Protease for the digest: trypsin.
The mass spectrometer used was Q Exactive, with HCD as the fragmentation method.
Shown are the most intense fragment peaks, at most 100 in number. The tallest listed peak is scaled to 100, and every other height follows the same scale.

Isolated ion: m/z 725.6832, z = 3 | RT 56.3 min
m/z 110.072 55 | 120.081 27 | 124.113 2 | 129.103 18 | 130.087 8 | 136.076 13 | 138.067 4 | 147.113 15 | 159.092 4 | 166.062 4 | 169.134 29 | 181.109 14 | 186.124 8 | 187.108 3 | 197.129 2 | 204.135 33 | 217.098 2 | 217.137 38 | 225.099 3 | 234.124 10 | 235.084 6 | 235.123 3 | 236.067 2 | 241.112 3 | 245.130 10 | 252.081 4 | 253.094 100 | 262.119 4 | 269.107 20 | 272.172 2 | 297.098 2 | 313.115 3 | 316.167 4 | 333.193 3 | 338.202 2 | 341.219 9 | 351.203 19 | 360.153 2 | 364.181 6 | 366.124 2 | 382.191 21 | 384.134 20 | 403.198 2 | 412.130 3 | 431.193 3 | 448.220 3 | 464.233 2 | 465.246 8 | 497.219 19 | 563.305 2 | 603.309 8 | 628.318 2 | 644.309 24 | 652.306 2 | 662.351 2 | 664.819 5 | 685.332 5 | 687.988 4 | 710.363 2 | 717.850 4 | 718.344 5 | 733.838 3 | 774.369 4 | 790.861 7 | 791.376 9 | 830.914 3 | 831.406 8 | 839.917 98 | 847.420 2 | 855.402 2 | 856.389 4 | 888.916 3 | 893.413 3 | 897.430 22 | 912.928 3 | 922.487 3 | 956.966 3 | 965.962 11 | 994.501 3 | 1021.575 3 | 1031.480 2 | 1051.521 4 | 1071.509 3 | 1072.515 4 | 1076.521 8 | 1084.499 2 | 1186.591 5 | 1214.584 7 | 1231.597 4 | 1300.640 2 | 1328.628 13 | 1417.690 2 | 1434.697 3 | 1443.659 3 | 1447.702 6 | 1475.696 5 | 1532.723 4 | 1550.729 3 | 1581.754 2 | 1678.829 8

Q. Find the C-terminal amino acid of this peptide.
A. K (lysine).

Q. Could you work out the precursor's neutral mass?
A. A neutral mass of 2174.028 Da follows from (m/z − 1.00728) × 3.

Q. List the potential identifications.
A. {"IMHDPFAMRPFFGYNFGK": "near certain, 99%"}

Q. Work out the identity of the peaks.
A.
110.072	imm(H)
120.081	imm(F)
129.103	y1-H2O
130.087	y1-NH3
136.076	imm(Y)
147.113	y1
186.124	y2-H2O
187.108	y2-NH3
204.135	y2
217.137	a2
225.099	int(HD-CO)
234.124	int(NF-CO)
241.112	int(MH-CO)
245.130	b2
253.094	int(HD)
262.119	int(NF)
269.107	int(MH)
316.167	int(PFA)
333.193	y3-H2O
351.203	y3
360.153	int(DPF)
364.181	b3-H2O
382.191	b3
384.134	int(MHD)
431.193	int(DPFA)
448.220	y4-NH3
465.246	y4
497.219	b4
603.309	int(PFAMR)
644.309	y16³⁺
685.332	y6
687.988	y17³⁺
717.850	y12²⁺
774.369	b13²⁺
831.406	y14-NH3²⁺
839.917	y14²⁺
888.916	y15-NH3²⁺
897.430	y15²⁺
912.928	b15²⁺
965.962	y16²⁺
1031.480	y17²⁺
1076.521	y9
1434.697	y12
1678.829	y14